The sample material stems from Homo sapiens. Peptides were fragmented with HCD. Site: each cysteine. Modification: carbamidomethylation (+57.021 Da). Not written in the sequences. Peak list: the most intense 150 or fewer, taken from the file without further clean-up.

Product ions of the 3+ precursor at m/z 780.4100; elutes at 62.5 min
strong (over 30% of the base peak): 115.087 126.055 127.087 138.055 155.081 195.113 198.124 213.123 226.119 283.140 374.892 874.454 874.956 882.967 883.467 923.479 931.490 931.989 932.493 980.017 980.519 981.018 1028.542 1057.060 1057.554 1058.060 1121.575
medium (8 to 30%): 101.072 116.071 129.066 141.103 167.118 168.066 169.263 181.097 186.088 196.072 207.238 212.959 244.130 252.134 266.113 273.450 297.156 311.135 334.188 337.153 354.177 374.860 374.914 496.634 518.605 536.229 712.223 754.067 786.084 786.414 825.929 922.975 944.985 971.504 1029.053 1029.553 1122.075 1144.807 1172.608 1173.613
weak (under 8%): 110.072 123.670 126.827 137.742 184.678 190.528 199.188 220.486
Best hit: PQGPPPPPQGGRPPRPAQGQQPP picked at isotope +1 [0.90]
PTMs: none
Elemental formula: C103H160N34O29
Share of listed intensity explained: 68%
Bonds covered: 8 of 22
Measured neutral mass: 2338.208 Da (M+1 peak)
Identified fragments:
ion	m/z
imm Q	101.072
y1	116.071
internal GP-CO	127.087
internal GP	155.081
internal QG	186.088
y2-H2O	195.113
a2	198.124
y2	213.123
b2	226.119
internal GPP	252.134
b3-NH3	266.113
b3	283.140
internal PAQ	297.156
internal QQP	354.177
y16-NH3²⁺	825.929
y17-NH3²⁺	874.454
y17-NH3²⁺ iso1	874.956
y17²⁺	882.967
y17²⁺ iso1	883.467
y18-NH3²⁺	922.975
y18-NH3²⁺ iso1	923.479
y18²⁺	931.490
y18²⁺ iso1	931.989
y18²⁺ iso2	932.493
y19-NH3²⁺	971.504
y19²⁺	980.017
y19²⁺ iso1	980.519
y19²⁺ iso2	981.018
y20²⁺	1028.542
y21²⁺	1057.060
y21²⁺ iso1	1057.554
y21²⁺ iso2	1058.060
y11	1172.608
y11 iso1	1173.613